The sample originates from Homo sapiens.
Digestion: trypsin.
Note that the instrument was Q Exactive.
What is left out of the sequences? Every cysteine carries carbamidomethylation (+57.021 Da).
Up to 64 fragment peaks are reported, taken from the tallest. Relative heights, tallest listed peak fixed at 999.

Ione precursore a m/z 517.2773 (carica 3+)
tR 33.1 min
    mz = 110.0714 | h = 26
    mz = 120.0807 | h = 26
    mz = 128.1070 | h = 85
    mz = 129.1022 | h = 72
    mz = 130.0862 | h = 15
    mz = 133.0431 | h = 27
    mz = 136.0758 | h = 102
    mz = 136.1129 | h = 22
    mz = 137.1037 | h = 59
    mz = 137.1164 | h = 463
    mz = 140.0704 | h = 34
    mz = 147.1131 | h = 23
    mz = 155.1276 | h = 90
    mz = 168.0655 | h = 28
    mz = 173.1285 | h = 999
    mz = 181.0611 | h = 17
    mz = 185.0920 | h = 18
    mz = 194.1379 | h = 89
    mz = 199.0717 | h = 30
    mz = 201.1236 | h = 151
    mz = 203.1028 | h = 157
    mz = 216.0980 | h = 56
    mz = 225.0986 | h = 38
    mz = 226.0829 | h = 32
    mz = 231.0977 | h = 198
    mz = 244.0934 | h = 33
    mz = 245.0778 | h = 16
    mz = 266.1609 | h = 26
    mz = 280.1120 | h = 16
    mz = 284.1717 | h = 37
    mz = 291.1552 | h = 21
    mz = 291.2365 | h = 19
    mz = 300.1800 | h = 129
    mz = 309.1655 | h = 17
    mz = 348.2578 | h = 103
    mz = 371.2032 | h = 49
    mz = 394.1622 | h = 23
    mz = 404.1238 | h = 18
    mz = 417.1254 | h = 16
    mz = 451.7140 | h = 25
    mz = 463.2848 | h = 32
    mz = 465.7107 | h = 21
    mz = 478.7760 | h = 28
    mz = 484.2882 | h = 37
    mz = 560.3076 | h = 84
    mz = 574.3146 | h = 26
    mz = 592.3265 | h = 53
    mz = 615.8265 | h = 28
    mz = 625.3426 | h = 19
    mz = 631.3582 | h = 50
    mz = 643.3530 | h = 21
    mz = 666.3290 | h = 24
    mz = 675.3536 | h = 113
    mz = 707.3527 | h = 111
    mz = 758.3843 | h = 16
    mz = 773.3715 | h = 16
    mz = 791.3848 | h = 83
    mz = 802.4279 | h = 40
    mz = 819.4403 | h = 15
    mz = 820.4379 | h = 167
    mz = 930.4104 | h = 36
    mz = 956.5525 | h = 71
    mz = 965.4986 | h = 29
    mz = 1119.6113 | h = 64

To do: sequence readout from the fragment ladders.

Precursor record: m/z 517.2773 | charge 3+ | neutral mass 1548.810 Da.

y series read C-terminus first; origin at water plus a proton (19.018):
y1 155.1276: +136.1098 = K(+8.01)
y2 291.2365: +136.1089 = K(+8.01)
y3 348.2578: +57.0213 = G
y4 463.2848: +115.0270 = D
y5 592.3265: +129.0417 = E
y6 707.3527: +115.0262 = D
y7 820.4379: +113.0852 = L/I
y8 956.5525: +136.1146 = K(+8.01)
y9 1119.6113: +163.0588 = Y
Step from the last y ion to MH+: 430.21 = a gap (residues unknown)

Reading, N- to C-terminus: {430.21}YK(+8)LDEDGK(+8)K(+8) (unresolved stretches are given as masses). I and L are not distinguished.

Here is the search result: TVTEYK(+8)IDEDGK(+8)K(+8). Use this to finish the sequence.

430.21 Da is TVTE, whose residues add up to 430.206.
The whole peptide comes to 1548.810 Da, against 1548.810 measured.

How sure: almost certain
Fragment matches:
| m/z | ion |
|---|---|
| 155.1276 | y1 |
| 291.2365 | y2 |
| 348.2578 | y3 |
| 463.2848 | y4 |
| 592.3265 | y5 |
| 707.3527 | y6 |
| 820.4379 | y7 |
| 956.5525 | y8 |
| 478.7760 | y8 2+ |
| 1119.6113 | y9 |
| 560.3076 | y9 2+ |
| 675.3536 | y11 2+ |
| 201.1236 | b2 |
| 137.1164 | y1-H2O |
| 574.3146 | y5-H2O |
| 802.4279 | y7-H2O |
| 615.8265 | y10-H2O 2+ |
| 173.1285 | a2 |
| 194.1379 | int GK(+8) |
| 203.1028 | int TE-CO |
| 231.0977 | int TE |
| 245.0778 | int DE |
| 300.1800 | int YK(+8) |
| 309.1655 | int DGK(+8) |
| 394.1622 | int TEY |
| 417.1254 | int DEDG |
| 136.0758 | Imm-Y |